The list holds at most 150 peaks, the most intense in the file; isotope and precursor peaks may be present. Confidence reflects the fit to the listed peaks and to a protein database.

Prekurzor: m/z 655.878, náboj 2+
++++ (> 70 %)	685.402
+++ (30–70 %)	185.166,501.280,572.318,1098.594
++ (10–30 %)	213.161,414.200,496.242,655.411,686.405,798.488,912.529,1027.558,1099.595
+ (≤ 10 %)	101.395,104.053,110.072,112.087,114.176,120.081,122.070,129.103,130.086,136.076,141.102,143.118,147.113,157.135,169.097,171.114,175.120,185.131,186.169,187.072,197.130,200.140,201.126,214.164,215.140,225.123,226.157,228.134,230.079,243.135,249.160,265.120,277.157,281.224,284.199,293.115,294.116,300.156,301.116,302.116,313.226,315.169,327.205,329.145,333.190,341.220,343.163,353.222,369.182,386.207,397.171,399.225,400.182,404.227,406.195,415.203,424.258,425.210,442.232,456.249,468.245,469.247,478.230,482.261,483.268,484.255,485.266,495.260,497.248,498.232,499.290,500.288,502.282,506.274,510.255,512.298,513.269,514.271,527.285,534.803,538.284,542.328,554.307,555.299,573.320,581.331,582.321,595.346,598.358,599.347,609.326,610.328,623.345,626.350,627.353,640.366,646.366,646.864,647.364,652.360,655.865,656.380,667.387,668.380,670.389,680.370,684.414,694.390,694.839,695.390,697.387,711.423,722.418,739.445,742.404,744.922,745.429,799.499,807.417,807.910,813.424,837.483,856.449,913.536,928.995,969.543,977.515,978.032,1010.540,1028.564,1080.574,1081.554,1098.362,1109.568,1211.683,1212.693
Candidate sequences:
1) VLADNILAPAGTR | 0.99
Chemical formula: C57H99N17O18
Backbone bonds with an ion: 11 of 12
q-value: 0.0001
Order taken from the database: G11-T12
Annotation: 112.087 immonium R-NH3, 141.102 internal AP-CO, 157.135 internal LA-CO, 169.097 internal AP, 175.120 y1, 185.131 internal LA, 185.166 a2, 186.169 a2 iso1, 187.072 internal AD, 200.140 internal NI-CO, 213.161 b2, 214.164 b2 iso1, 228.134 internal NI, 230.079 internal DN, 284.199 b3, 300.156 internal LAD, 301.116 internal ADN, 302.116 internal ADN iso1, 333.190 y3, 341.220 internal NIL, 343.163 internal DNI, 353.222 internal LAPA, 399.225 b4, 404.227 y4, 414.200 internal LADN, 415.203 internal LADN iso1, 456.249 internal DNIL, 484.255 y5-NH3, 495.260 b5-H2O, 496.242 b5-NH3, 497.248 b5-NH3 iso1, 501.280 y5, 502.282 y5 iso1, 513.269 b5, 514.271 b5 iso1, 554.307 y6-H2O, 572.318 y6, 573.320 y6 iso1, 598.358 a6, 609.326 b6-NH3, 610.328 b6-NH3 iso1, 626.350 b6, 627.353 b6 iso1, 667.387 y7-H2O, 668.380 y7-NH3, 685.402 y7, 686.405 y7 iso1, 722.418 b7-NH3, 739.445 b7, 798.488 y8, 912.529 y9, 913.536 y9 iso1, 1010.540 y10-NH3, 1027.558 y10, 1028.564 y10 iso1, 1080.574 y11-H2O, 1098.594 y11, 1099.595 y11 iso1, 1211.683 y12, 1212.693 y12 iso1

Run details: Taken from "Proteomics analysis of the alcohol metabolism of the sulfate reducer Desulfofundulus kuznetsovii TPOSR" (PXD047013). Species: Desulfofundulus sp. TPOSR. Sample conditions: strain: TPOSR (DSM 110707); genome: GCF_011393055.1; material: cells; treatment: lactate (20 mM) as electron donor; time: mid-exponential phase. The protease used was trypsin. Run on Orbitrap Exploris 480, fragmented with HCD.